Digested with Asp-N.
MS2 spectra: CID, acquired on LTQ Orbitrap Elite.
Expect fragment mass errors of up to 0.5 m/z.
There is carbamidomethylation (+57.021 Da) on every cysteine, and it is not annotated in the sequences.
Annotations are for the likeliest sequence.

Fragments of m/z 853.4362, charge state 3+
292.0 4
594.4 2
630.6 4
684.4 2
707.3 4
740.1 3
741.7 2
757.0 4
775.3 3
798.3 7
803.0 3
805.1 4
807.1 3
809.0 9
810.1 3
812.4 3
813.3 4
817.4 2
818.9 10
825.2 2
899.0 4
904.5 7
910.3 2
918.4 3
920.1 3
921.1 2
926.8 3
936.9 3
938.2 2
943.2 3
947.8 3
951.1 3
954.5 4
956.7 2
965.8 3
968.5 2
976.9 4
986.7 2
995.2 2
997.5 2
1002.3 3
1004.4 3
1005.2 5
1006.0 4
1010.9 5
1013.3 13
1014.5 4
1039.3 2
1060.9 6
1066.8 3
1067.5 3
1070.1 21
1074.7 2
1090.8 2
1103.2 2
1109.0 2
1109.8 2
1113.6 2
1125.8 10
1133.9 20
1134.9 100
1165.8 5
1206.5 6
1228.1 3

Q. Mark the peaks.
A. y2 = 292.0; b11^2 = 630.6; b6 = 684.4; y14-18^2 or b21^3 = 818.9; b8 = 904.5; b17^2 = 920.1; y16^2 = 938.2; b18^2 = 1013.3; b19^2 = 1070.1; y19^2 = 1109.0; b20^2 = 1133.9; y20^2 = 1165.8

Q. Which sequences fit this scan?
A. DILTKLGYKNIGNYTGSWLEWS
Confidence: 99%

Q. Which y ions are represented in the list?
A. y2, y16, y19 and y20.

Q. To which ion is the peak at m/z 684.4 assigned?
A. Ion: b6. m/z: 684.4. Corresponds to the first 6 residues (DILTKL), charge 1+.

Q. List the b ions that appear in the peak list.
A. b6, b8, b11, b17, b18, b19 and b20.

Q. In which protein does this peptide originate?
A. Putative thiosulfate sulfurtransferase, mitochondrial (SPAC4H3.07c, Q10215), residues 115 to 136.